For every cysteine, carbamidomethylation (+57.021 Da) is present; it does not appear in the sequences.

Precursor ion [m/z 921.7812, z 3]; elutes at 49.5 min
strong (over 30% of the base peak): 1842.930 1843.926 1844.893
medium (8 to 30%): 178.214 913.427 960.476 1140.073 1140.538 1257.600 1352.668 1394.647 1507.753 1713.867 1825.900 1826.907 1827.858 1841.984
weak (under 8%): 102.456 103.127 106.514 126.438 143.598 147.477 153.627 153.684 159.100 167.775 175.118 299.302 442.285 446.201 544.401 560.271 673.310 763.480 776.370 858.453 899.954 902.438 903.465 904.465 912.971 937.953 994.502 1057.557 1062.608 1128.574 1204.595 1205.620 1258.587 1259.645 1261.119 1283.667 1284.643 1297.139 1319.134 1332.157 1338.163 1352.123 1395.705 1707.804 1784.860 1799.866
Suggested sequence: (pyro)-QDLEAAYHITDIHEALALSEVGNDR (confidence 99%)
Molecular formula: C119H183N33O43
Explained intensity: 18%
Cleavages seen: 12 of 24
Annotation:
| m/z | ion |
|---|---|
| 1140.073 | z21(2+) |
| 960.476 | y9 |
| 1257.600 | c11 |
| 1507.753 | z14 |
| 902.438 | b16(2+) |
| 1707.804 | c15 |
| 1261.119 | z23(2+) |
| 1204.595 | z22(2+) |
| 159.100 | z1 |
| 446.201 | z4+1 |
| 994.502 | b18(2+) |
| 673.310 | z6 |
| 1057.557 | z10 |
| 937.953 | b17(2+) |
| 1128.574 | z11 |
| 560.271 | y5 |
| 175.118 | y1 |

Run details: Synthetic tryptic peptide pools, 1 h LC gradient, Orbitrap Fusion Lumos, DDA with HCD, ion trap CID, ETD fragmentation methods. Experimental condition: run type: standard; material: synthetic tryptic peptide pool. Note that fragmentation was by EThcD. These are synthetic peptides, not a digest.